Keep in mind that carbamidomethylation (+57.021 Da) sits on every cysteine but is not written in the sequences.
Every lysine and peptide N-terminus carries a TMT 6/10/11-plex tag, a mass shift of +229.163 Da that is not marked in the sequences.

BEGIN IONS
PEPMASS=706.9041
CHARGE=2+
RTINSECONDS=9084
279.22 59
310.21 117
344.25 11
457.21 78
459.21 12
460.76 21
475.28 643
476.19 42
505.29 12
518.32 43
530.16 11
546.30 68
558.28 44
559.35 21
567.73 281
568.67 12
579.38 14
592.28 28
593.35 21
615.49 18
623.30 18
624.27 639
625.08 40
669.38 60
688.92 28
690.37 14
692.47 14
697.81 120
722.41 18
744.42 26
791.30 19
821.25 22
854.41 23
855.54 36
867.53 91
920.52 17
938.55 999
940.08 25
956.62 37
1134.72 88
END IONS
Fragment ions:
y2: 279.22
b1: 344.25
y4: 475.28
y4 13C: 476.19
y5: 546.30
b4: 669.38
precursor-H2O++: 697.81
y7: 744.42
b6: 867.53
b7-H2O: 920.52
b7: 938.55
y9: 956.62
b9: 1134.72
Top candidate: NIPDPTAPVLF
Est. probability: 0.99
Next best: -
Modifications: only the fixed ones | Theoretical neutral mass: 1411.7914 Da | Intensity explained: 58% | Peptide ends: one end was not made by the enzyme | Order not fixed by the main ion series: P3-D4, P5-T6, P8-V9, L10-F11

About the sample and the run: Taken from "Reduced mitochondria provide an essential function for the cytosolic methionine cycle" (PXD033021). The sample analysed here came from Paratrimastix pyriformis. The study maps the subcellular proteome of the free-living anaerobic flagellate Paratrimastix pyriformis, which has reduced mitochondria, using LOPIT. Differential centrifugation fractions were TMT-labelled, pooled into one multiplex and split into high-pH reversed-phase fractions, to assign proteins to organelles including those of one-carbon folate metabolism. Conditions of this sample: material: cells; tmt channels: differential centrifugation subcellular fractions (LOPIT). Digestion: trypsin. The instrument in this experiment was Orbitrap Fusion; ions were fragmented by CID. Fragments were measured at unit resolution, so match them within 0.5 m/z.